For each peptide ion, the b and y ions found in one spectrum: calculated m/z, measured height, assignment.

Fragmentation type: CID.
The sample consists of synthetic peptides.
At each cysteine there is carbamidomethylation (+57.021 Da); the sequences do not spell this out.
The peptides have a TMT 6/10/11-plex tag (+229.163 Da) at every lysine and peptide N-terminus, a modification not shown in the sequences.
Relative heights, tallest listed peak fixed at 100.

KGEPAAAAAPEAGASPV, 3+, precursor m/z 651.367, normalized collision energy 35
215.139	7	y2
302.171	2	y3
501.267	3	y6
577.850	2	b8²⁺
613.369	4	b9²⁺
630.309	5	y7
726.417	12	b11²⁺
727.362	3	y8
761.935	3	b12²⁺
790.446	3	b13²⁺
825.964	10	b14²⁺
869.436	100	y10
870.545	21	b4

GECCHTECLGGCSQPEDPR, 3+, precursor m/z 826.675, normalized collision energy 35
272.172	19	y2
487.705	2	b6²⁺
552.226	4	b7²⁺
613.294	9	y5
632.241	7	b8²⁺
688.783	5	b9²⁺
717.294	5	b10²⁺
736.296	2	b4
741.353	1	y6
745.805	4	b11²⁺
869.336	3	b13²⁺
873.354	3	b5
933.365	21	b14²⁺
974.402	2	b6
988.415	2	y8
1045.437	2	y9
1046.413	6	b16²⁺
1096.417	9	y18²⁺
1102.458	5	y10
1103.927	100	b17²⁺
1376.559	2	b9

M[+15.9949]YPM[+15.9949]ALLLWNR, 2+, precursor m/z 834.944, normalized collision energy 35
289.162	9	y2
377.206	58	b1
443.269	1	y7²⁺
475.241	31	y3
516.787	2	y8²⁺
540.269	52	b2
565.313	7	y9²⁺
588.325	33	y4
637.322	6	b3
646.845	14	y10²⁺
701.409	35	y5
784.357	52	b4
814.493	33	y6
855.394	12	b5
885.531	17	y7
968.478	30	b6
1032.566	5	y8
1081.562	27	b7
1129.619	100	y9
1194.646	33	b8
1292.682	52	y10
1380.726	9	b9
1494.769	12	b10

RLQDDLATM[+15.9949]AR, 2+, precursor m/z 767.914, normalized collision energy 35
386.271	6	b1
429.238	2	b5²⁺
499.355	2	b2
521.298	1	b7²⁺
565.276	1	y5
571.822	1	b8²⁺
627.414	6	b3
645.340	6	b9²⁺
678.360	47	y6
680.858	5	b10²⁺
742.441	100	b4
793.387	45	y7
857.468	80	b5
908.414	2	y8
970.552	3	b6
1036.473	2	y9
1041.589	3	b7
1142.637	2	b8
1149.557	5	y10
1360.709	4	b10

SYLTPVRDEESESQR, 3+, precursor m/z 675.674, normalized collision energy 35
317.202	10	b1
390.210	50	y3
480.266	20	b2
523.813	20	b7²⁺
581.327	50	b8²⁺
593.350	40	b3
606.284	50	y5
645.848	40	b9²⁺
666.313	30	y11²⁺
694.397	60	b4
710.370	70	b10²⁺
716.837	20	y12²⁺
735.327	30	y6
753.885	20	b11²⁺
773.379	10	y13²⁺
818.407	100	b12²⁺
854.910	30	y14²⁺
861.923	30	b13²⁺
864.369	40	y7
890.518	10	b6
925.952	70	b14²⁺
979.396	30	y8

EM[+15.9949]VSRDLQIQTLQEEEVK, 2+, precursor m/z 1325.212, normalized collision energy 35
733.429	33	y4
963.477	67	b6
1146.109	33	y17²⁺
1204.662	33	y8
1445.805	33	y10
1686.948	100	y12

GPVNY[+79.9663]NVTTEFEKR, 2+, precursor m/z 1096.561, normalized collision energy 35
483.313	6	b3
532.377	21	y2
597.356	4	b4
619.851	2	y8²⁺
661.419	4	y3
808.488	20	y4
840.385	4	b5
855.409	2	y11²⁺
904.943	9	y12²⁺
937.530	7	y5
953.469	18	y13²⁺
954.428	8	b6
1009.505	13	b13²⁺
1038.578	100	y6
1053.497	28	b7
1139.626	10	y7
1154.544	2	b8
1238.694	6	y8
1255.592	1	b9
1352.737	3	y9
1384.635	6	b10
1531.703	2	b11
1595.767	2	y10
1660.746	10	b12
1709.810	3	y11
1808.878	2	y12
1905.931	2	y13

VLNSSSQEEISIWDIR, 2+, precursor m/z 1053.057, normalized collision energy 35
329.239	17	b1
403.230	4	y3
442.323	21	b2
556.366	21	b3
589.309	21	y4
643.398	17	b4
702.393	17	y5
730.430	21	b5
731.862	4	y12²⁺
775.378	8	y13²⁺
789.425	46	y6
817.462	12	b6
832.400	8	y14²⁺
888.942	4	y15²⁺
902.509	46	y7
945.520	29	b7
1031.552	46	y8
1074.563	33	b8
1160.595	17	y9
1203.605	62	b9
1288.653	12	y10
1316.690	58	b10
1375.685	21	y11
1403.722	25	b11
1462.717	17	y12
1516.806	17	b12
1549.749	25	y13
1663.792	29	y14
1702.885	8	b13
1776.876	33	y15
1817.912	100	b14
1930.996	12	b15

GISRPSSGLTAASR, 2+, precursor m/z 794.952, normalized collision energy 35
287.192	2	b1
400.276	6	b2
404.225	2	y4
457.766	2	b7²⁺
473.751	2	y10²⁺
487.308	7	b3
505.273	2	y5
542.819	2	b9²⁺
593.343	2	b10²⁺
595.318	4	y12²⁺
618.357	3	y6
628.862	11	b11²⁺
643.409	21	b4
651.860	4	y13²⁺
664.380	17	b12²⁺
675.378	5	y7
707.896	20	b13²⁺
762.410	100	y8
827.494	1	b6
849.442	3	y9
946.495	40	y10
1084.631	2	b9
1102.596	3	y11
1185.679	3	b10
1256.716	3	b11
1302.712	1	y13
1327.753	5	b12
1414.785	17	b13